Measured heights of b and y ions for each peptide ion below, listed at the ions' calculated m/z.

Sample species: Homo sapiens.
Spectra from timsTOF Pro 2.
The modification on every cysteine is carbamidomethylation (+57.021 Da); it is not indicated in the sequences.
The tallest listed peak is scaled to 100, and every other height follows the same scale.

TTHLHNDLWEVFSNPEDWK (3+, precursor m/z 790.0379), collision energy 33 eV
333.192	27	y2
410.191	44	b7++
448.219	14	y3
466.733	24	b8++
511.733	46	y8++
559.773	40	b9++
561.267	22	y9++
577.262	40	y4
590.305	16	b5
624.294	100	b10++
625.788	24	y10++
673.828	77	b11++
674.314	48	y5
704.347	13	b6
747.362	17	b12++
775.370	14	y12++
788.357	33	y6
819.374	23	b7
875.389	27	y7
896.426	16	b15++
932.458	32	b8
1022.458	27	y8
1083.506	7	y17++
1118.538	12	b9
1121.526	23	y9
1247.580	15	b10
1250.569	7	y10
1346.649	24	b11

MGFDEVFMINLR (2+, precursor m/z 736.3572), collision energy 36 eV
288.203	85	y2
336.138	100	b3
402.246	37	y3
451.165	47	b4
515.330	10	y4
580.207	61	b5
646.370	57	y5
793.439	54	y6
892.507	55	y7
957.384	21	b8
1021.550	37	y8
1136.577	13	y9
1283.645	19	y10

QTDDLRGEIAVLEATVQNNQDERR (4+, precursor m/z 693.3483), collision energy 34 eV
331.220	57	y2
458.212	41	b8++
460.263	26	y3
466.221	17	y7++
514.754	33	b9++
530.250	27	y8++
550.273	34	b10++
579.784	47	y9++
630.308	47	y10++
665.827	100	y11++
730.348	66	y12++
786.890	60	y13++
836.424	28	y14++
871.943	47	y15++
915.417	54	b8
928.485	7	y16++
1021.517	6	y18++
1099.538	7	b10

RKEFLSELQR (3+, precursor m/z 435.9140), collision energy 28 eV
207.627	100	b3++
281.161	48	b4++
285.203	16	b2
303.178	39	y2
414.246	53	b3
416.262	79	y3
511.269	47	y8++
545.304	42	y4
561.314	41	b4
575.317	30	y9++
632.336	100	y5
674.398	44	b5
745.420	24	y6
890.473	20	b7
892.489	37	y7
1003.557	15	b8

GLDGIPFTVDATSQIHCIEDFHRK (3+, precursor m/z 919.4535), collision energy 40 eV
286.140	5	b3
303.214	19	y2
343.161	90	b4
440.273	13	y3
456.245	87	b5
553.298	5	b6
587.341	27	y4
700.366	24	b7
702.368	30	y5
741.867	6	y11++
801.414	6	b8
826.918	19	b16++
831.411	6	y6
871.426	14	y14++
928.939	7	y15++
978.473	41	y16++
1028.997	16	y17++
1086.547	14	b11
1102.531	22	y18++
1104.526	5	y8
1151.058	100	y19++
1236.110	26	y21++
1241.584	5	y9
1293.624	16	y22++
1354.668	7	y10
1482.727	24	y11
1652.828	14	b16
1670.807	21	y13

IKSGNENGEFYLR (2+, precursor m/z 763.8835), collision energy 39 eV
288.203	33	y2
329.218	55	b3
598.335	61	y4
629.325	32	b6
727.377	75	y5
743.368	32	b7
784.399	92	y6
898.442	100	y7
1027.484	35	y8
1076.501	79	b10
1141.527	32	y9
1198.549	51	y10
1285.581	96	y11

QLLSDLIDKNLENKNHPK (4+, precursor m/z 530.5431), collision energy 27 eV
244.166	59	y2
433.728	42	y7++
495.267	70	y4
547.291	100	y9++
668.852	12	y11++
725.394	74	y12++
737.405	39	y6
866.448	32	y7
979.532	40	y8

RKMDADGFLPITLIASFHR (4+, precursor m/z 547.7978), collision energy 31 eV
285.203	28	b2
459.246	24	y3
461.216	36	b8++
517.758	89	b9++
531.271	100	b4
546.278	89	y4
566.284	43	b10++
577.838	10	y10++
602.308	11	b5
617.315	53	y5
673.350	89	b12++
717.335	32	b6
730.399	52	y6
774.356	24	b7
843.484	34	y7
921.425	69	b8
944.531	44	y8
1007.533	36	b18++
1034.509	23	b9
1057.615	10	y9

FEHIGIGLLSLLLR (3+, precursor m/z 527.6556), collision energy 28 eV
257.689	34	y4++
288.203	39	y2
401.287	34	y3
414.177	29	b3
490.782	7	b9++
514.371	41	y4
527.261	7	b4
584.283	16	b5
601.403	100	y5
697.367	16	b6
714.487	35	y6
754.388	27	b7
867.472	8	b8
997.677	10	y9
1054.698	52	y10
1067.588	8	b10